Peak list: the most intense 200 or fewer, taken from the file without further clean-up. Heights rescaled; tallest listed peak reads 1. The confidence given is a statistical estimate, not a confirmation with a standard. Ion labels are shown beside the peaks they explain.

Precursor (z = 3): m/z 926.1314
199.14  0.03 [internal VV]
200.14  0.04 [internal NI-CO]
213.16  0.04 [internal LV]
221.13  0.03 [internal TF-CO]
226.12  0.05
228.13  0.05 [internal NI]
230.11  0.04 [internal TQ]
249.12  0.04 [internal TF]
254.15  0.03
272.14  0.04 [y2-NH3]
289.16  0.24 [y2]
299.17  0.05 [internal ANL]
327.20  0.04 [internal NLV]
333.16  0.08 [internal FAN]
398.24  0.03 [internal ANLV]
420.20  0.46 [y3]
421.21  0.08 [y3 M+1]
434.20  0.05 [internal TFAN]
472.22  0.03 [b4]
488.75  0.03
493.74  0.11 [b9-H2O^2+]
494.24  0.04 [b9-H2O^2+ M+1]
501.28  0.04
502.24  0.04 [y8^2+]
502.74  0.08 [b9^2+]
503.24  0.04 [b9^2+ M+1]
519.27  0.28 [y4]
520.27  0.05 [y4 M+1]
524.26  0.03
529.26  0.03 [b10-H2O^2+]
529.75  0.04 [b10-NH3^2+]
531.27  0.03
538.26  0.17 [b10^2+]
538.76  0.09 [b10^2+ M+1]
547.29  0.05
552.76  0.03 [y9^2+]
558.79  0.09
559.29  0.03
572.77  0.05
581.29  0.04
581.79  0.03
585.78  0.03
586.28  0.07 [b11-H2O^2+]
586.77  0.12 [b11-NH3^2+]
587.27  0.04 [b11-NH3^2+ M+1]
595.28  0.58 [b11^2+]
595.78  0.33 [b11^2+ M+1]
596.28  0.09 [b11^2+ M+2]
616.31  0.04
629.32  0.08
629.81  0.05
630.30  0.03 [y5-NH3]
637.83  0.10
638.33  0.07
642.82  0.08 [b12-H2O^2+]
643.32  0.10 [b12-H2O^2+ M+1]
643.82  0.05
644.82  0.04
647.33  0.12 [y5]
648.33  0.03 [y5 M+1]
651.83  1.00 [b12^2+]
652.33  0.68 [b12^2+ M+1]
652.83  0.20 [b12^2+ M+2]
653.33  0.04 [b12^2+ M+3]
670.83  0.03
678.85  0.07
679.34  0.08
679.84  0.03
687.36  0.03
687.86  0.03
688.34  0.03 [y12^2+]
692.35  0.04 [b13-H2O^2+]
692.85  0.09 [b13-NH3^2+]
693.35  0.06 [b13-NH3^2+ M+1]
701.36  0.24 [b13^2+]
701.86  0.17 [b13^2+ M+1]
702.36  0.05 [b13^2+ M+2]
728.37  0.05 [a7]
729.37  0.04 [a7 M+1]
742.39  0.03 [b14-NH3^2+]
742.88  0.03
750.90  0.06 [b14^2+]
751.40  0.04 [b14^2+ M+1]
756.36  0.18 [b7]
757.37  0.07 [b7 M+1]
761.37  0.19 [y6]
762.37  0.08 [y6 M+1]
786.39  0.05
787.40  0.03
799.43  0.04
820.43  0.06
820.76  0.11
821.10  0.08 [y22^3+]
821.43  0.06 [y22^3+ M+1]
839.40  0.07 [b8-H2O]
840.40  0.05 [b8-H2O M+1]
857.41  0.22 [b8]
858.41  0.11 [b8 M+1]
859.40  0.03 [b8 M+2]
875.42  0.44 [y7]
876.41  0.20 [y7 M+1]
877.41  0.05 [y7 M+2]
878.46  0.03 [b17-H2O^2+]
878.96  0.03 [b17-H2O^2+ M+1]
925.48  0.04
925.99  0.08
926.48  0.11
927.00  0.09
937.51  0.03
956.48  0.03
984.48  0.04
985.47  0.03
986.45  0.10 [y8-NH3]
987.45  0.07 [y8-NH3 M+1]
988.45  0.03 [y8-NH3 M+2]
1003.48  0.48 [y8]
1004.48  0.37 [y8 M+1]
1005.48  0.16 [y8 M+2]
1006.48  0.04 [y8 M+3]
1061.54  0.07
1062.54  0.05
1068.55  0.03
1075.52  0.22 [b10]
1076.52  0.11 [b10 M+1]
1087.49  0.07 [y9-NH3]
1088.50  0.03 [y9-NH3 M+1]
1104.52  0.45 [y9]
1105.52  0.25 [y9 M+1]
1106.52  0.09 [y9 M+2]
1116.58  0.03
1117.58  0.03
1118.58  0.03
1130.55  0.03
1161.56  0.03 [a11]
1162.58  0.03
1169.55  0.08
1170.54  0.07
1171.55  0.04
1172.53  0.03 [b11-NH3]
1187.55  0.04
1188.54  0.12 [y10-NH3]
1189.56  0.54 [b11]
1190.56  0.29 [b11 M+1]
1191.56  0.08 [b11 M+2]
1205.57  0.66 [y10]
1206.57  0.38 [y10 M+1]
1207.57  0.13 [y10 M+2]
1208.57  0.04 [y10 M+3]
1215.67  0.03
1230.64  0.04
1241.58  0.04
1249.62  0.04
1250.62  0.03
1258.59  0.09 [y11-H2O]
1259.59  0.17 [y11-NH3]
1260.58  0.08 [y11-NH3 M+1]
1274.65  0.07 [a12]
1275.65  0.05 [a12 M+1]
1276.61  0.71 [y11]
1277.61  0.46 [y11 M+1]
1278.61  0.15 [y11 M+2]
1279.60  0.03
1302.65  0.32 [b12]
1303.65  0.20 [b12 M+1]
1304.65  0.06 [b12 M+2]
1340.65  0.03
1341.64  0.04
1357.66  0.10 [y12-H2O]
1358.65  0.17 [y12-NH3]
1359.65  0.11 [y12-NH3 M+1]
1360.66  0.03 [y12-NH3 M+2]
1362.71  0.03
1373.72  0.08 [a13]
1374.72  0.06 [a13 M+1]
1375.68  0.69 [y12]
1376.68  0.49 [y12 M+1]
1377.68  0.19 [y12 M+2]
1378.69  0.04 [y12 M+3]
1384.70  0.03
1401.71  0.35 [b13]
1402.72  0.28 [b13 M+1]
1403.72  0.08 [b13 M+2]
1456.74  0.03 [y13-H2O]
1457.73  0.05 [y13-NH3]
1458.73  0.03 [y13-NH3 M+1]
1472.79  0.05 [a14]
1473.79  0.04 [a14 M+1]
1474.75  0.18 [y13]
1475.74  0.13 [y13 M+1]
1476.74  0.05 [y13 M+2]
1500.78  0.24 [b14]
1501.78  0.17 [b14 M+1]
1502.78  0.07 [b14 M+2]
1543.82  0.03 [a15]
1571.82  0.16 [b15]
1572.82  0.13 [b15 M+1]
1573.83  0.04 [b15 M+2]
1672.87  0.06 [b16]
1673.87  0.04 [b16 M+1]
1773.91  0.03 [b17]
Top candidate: ADERGNITFANLVVATTQNNQVMNR 99%
Modified residues: none
Formula: C115H190N38O40S
Calculated mass: 2775.3722 Da
Cleavages seen: 19 of 24
Order not fixed by the main ion series: A1-E3, G5-I7, N24-R25

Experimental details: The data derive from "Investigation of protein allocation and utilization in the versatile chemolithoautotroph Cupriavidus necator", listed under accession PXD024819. The origin of the sample is Cupriavidus necator H16. The proteins underwent trypsin digestion. Instrument used: Q Exactive HF. Fragmentation used: HCD.